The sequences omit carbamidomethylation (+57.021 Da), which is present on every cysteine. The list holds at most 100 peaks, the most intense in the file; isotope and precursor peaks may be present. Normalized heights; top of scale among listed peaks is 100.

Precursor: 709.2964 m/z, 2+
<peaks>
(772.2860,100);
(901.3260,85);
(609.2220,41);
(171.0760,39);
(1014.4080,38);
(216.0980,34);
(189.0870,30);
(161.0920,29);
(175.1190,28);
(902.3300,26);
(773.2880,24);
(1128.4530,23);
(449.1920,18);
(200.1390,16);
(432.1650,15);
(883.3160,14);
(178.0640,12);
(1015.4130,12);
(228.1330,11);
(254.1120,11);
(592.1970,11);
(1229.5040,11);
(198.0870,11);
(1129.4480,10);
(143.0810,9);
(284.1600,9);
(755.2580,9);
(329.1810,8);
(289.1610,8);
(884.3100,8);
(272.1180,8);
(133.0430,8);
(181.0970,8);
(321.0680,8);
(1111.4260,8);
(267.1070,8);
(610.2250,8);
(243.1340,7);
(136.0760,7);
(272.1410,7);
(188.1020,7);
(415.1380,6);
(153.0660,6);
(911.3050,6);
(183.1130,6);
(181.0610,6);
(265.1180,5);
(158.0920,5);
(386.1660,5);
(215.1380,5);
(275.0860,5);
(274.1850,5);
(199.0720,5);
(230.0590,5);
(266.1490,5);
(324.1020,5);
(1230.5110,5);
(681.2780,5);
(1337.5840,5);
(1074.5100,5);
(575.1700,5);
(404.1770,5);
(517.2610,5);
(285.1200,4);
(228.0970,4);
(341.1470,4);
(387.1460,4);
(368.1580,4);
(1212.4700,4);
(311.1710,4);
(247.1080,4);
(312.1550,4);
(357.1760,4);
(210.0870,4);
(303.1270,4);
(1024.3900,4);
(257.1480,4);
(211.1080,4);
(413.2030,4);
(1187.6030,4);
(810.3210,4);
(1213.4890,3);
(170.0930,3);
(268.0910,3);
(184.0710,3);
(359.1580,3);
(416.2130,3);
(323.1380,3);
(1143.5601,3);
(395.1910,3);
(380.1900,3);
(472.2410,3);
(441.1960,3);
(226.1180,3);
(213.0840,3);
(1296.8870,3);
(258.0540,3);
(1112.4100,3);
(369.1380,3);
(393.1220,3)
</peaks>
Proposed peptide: TSTNLEYCCNR
P(correct): 0.99
Elemental formula: C55H88N18O22S2
Calculated monoisotopic mass: 1416.5762 Da
Mass error: +1.4 ppm
Backbone bonds with an ion: 9 of 10
Neutral mass: 1416.578 Da
Order not fixed by the main ion series: T1-S2
Annotated peaks: y1 175.1190, y2 289.1610, y3 449.1920, y4 609.2220, y5 772.2860, y6 901.3260, y7 1014.4080, y8 1128.4530, y9 1229.5040, b2 189.0870, b4 404.1770, b5 517.2610, y1-NH3 158.0920, y3-NH3 432.1650, y4-NH3 592.1970, y5-NH3 755.2580, y6-H2O 883.3160, y9-NH3 1212.4700, b2-H2O 171.0760, b4-H2O 386.1660, b4-NH3 387.1460, b9-H2O 1111.4260, b9-NH3 1112.4100, a2 161.0920, int(TN-CO) 188.1020, int(TN-H2O) 198.0870, int(NL-CO) 200.1390, int(LE-CO) 215.1380, int(TN) 216.0980, int(NL) 228.1330, int(LE) 243.1340, int(STN-H2O) 285.1200, int(STN) 303.1270, int(TNL-H2O) 311.1710, int(CC) 321.0680, int(YC) 324.1020, int(TNL) 329.1810, int(NLE) 357.1760, int(STNL) 416.2130, Imm-C(cam) 133.0430, Imm-Y 136.0760, y4 isotope 610.2250, y5 isotope 773.2880, y6 isotope 902.3300, y7 isotope 1015.4130, y8 isotope 1129.4480, y9 isotope 1230.5110

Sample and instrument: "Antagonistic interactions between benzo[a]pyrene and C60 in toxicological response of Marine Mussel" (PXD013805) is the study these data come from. Taxon: Mytilus galloprovincialis. Marine mussels were exposed for 3 days to benzo[a]pyrene, fullerene (nC60) or mixtures of benzo[a]pyrene with 1 mg/L nC60, against a DMSO vehicle control, to study the interaction of the two contaminants. Label-free shotgun proteomics of digestive gland tissue (3 pooled mussels per replicate) was used alongside DNA damage biomarkers and chemical uptake measurements. Sample conditions: material: digestive gland. Proteins were digested with trypsin. For these measurements the instrument was LTQ Orbitrap Velos.